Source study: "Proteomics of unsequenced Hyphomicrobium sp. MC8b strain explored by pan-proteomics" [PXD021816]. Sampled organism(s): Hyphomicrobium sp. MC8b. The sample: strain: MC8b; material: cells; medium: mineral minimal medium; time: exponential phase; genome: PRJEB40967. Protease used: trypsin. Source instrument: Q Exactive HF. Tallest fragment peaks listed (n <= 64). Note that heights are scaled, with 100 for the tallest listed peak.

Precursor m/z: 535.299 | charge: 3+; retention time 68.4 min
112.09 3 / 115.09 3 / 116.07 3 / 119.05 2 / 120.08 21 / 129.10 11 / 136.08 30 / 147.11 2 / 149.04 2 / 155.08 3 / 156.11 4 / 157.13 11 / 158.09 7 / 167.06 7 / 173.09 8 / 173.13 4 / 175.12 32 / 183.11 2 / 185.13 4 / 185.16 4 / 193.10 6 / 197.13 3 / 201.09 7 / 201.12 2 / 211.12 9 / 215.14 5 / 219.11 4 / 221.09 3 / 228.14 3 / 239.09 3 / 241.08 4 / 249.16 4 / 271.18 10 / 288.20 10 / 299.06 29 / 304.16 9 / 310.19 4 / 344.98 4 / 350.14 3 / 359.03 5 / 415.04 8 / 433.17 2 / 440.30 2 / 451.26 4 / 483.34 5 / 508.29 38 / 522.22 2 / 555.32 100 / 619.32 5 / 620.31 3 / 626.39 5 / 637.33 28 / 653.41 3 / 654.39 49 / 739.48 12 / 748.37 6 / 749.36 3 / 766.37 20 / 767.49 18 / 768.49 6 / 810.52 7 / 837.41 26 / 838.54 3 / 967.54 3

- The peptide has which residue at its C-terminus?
  R, that is, arginine.

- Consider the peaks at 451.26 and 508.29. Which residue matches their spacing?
  The difference is 57.03, which corresponds to glycine (G), residue mass 57.02.

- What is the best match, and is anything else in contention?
  ARVLDVLAEEGYIR
ID confidence: high, 99%

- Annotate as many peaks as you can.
  112.09 is Imm-R-NH3; 136.08 is Imm-Y; 157.13 is internal-LA-CO; 158.09 is y1-NH3; 173.09 is internal-AE-CO; 175.12 is y1; 185.13 is internal-LA; 193.10 is internal-GY-CO; 201.09 is internal-AE; 211.12 is b2-NH3; 221.09 is internal-GY; 228.14 is b2; 271.18 is y2-NH3; 288.20 is y2; 310.19 is b3-NH3; 350.14 is internal-EGY; 440.30 is b4; 451.26 is y3; 508.29 is y4; 555.32 is b5; 619.32 is y5-H2O; 637.33 is y5; 654.39 is b6; 748.37 is y6-H2O; 766.37 is y6; 837.41 is y7

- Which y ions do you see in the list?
  y1, y2, y3, y4, y5, y6 and y7.

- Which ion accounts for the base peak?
  It is b5 at m/z 555.32: the first 5 residues (ARVLD), charge 1+.

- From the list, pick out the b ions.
  b2, b4, b5 and b6.